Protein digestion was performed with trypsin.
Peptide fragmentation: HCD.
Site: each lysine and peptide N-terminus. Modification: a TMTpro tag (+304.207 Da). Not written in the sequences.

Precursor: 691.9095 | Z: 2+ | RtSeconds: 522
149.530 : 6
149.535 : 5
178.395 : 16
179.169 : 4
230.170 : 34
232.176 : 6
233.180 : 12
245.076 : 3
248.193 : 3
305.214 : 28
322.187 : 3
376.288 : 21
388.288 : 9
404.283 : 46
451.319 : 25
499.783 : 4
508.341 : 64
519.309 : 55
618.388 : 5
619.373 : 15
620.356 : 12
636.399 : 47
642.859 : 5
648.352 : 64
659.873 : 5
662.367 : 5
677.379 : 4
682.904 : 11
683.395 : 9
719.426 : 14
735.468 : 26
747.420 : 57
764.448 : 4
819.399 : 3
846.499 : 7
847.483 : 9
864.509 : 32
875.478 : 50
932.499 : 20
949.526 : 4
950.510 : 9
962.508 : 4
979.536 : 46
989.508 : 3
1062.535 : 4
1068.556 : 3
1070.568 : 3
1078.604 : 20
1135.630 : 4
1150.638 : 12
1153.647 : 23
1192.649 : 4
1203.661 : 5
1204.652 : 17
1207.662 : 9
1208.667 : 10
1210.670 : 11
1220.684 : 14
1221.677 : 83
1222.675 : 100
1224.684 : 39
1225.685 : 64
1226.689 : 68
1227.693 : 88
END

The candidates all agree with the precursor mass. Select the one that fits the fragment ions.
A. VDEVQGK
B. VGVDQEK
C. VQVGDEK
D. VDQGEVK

A
The b and y ion matches total 12 for A, 4 for B, 4 for C and 6 for D.

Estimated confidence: almost certain
Fragment assignments: 245.076 (int DE) | 305.214 (cleaved tag) | 376.288 (a1) | 404.283 (b1) | 451.319 (y1) | 508.341 (y2) | 519.309 (b2) | 618.388 (y3-H2O) | 619.373 (y3-NH3) | 620.356 (a3) | 636.399 (y3) | 648.352 (b3) | 682.904 (parent-H2O 2+) | 683.395 (parent-NH3 2+) | 719.426 (a4) | 735.468 (y4) | 747.420 (b4) | 846.499 (y5-H2O) | 847.483 (y5-NH3) | 864.509 (y5) | 875.478 (b5) | 932.499 (b6) | 962.508 (y6-NH3) | 979.536 (y6)